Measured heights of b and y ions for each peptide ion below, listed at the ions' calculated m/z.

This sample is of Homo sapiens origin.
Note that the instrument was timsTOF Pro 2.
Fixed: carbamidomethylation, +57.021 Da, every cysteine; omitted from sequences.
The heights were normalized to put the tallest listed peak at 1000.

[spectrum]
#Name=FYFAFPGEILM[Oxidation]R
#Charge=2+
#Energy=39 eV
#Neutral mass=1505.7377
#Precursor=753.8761
Product m/z  I(rel)       annotation
--------------------------------------
311.139      244          b2+
435.238      99           y3+
458.207      566          b3+
529.245      187          b4+
548.323      115          y4+
676.313      105          b5+
677.365      159          y5+
734.387      105          y6+
773.366      138          b6+
831.439      1000         y7+
959.430      120          b8+
978.508      160          y8+
1049.545     253          y9+
1196.613     96           y10+

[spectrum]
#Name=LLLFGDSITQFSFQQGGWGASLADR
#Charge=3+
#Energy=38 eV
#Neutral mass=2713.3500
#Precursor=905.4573
Product m/z  I(rel)       annotation
--------------------------------------
340.259      268          b3+
361.183      536          y3+
438.222      866          y8++
474.267      436          y4+
544.349      514          b5+
559.273      1000         y11++
561.299      363          y5+
632.336      966          y6+
659.376      452          b6+
689.358      503          y7+
696.836      631          y13++
740.352      503          y14++
746.408      497          b7+
859.492      302          b8+
875.437      218          y8+
877.916      447          y16++
932.458      391          y9+
960.540      335          b9+
984.982      397          y18++
989.480      452          y10+
1088.599     324          b10+
1117.538     391          y11+
1188.056     525          y22++
1244.598     279          y23++
1245.597     134          y12+
1322.699     50           b12+
1392.666     262          y13+
1469.767     307          b13+

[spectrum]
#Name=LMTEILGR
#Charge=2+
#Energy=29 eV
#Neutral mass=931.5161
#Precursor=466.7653
Product m/z  I(rel)       annotation
--------------------------------------
245.132      87           b2+
345.224      11           y3+
346.180      71           b3+
458.309      145          y4+
475.222      57           b4+
587.351      48           y5+
588.306      47           b5+
688.399      1000         y6+
819.439      301          y7+

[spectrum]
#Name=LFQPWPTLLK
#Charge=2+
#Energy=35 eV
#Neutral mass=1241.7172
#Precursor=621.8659
Product m/z  I(rel)       annotation
--------------------------------------
261.160      336          b2+
373.281      216          y3+
389.218      255          b3+
474.329      537          y4+
486.271      274          b4+
571.381      344          y5+
757.461      846          y6+
854.513      1000         y7+
870.451      154          b7+
982.572      197          y8+
1129.641     81           y9+

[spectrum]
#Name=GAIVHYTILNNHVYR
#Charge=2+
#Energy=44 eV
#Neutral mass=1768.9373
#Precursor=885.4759
Product m/z  I(rel)       annotation
--------------------------------------
802.395      1000         y6+
855.472      174          b8+
915.480      696          y7+
1028.564     159          y8+
1129.611     826          y9+
1292.675     522          y10+

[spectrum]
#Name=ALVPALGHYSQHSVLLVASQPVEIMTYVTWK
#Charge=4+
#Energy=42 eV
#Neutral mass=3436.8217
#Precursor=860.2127
Product m/z  I(rel)       annotation
--------------------------------------
333.192      192          y2+
381.250      25           b4+
434.240      198          y3+
452.287      128          b5+
533.308      301          y4+
565.371      245          b6+
681.352      189          b13++
683.857      273          y11++
696.372      139          y5+
730.886      178          b14++
787.428      582          b15++
797.419      320          y6+
826.921      426          y14++
843.970      1000         b16++
893.504      226          b17++
928.460      148          y7+
929.023      237          b18++
972.539      284          b19++
1041.544     214          y8+
1134.629     206          b22++
1170.586     31           y9+
1255.692     184          b24++
1269.655     164          y10+
1366.708     28           y11+

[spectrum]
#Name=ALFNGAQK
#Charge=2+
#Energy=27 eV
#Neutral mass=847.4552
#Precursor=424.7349
Product m/z  I(rel)       annotation
--------------------------------------
403.230      1000         y4+
517.273      761          y5+
574.298      637          b6+
664.341      593          y6+
777.425      274          y7+

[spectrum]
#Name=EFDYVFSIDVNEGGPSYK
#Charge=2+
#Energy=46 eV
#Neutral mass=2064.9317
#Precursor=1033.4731
Product m/z  I(rel)       annotation
--------------------------------------
277.118      1000         b2+
392.145      378          b3+
551.282      474          y5+
555.209      74           b4+
608.304      348          y6+
654.277      792          b5+
737.346      585          y7+
801.345      696          b6+
851.389      696          y8+
888.377      504          b7+
950.458      259          y9+
1065.485     407          y10+
1178.569     622          y11+
1265.601     948          y12+
1412.669     481          y13+
1511.738     659          y14+